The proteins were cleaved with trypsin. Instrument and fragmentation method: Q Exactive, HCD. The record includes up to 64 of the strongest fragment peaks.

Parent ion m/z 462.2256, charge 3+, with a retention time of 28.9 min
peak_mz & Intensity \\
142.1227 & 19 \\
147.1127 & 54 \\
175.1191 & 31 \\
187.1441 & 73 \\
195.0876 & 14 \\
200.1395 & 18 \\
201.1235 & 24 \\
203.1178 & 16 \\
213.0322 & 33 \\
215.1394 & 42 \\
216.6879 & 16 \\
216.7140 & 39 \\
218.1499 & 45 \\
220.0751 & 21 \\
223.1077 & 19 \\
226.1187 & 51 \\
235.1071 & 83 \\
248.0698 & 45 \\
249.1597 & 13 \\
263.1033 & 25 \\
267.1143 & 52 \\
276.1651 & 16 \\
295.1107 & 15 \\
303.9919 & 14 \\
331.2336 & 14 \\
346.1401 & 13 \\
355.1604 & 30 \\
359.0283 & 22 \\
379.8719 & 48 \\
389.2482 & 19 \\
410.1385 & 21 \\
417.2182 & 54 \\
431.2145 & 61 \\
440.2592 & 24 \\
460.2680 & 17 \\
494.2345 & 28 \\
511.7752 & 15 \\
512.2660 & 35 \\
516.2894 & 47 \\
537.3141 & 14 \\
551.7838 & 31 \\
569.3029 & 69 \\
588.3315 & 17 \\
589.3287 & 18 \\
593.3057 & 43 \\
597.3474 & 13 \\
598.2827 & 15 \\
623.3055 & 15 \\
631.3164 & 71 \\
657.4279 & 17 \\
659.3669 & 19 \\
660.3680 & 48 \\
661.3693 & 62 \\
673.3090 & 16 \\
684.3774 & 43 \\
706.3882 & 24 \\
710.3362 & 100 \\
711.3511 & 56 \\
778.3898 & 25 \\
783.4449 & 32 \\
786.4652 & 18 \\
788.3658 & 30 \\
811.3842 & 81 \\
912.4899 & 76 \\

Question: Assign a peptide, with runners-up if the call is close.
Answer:
1. SC[+57.0215]PQEVSAHLTR: 99%

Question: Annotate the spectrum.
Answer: 912.4899 -> y8, 569.3029 -> y10^2+, 379.8719 -> y10^3+, 248.0698 -> b2, 684.3774 -> y6, 512.2660 -> y9-NH3^2+, 783.4449 -> y7, 175.1191 -> y1, 220.0751 -> a2, 389.2482 -> y3, 276.1651 -> y2, 511.7752 -> y9-H2O^2+, 597.3474 -> y5
Another precursor seems to contribute: M[+15.9949]FDVGGQR, 2+, precursor 463.21. Ions: 295.1107 -> b2, 410.1385 -> b3, 417.2182 -> y4, 516.2894 -> y5, 631.3164 -> y6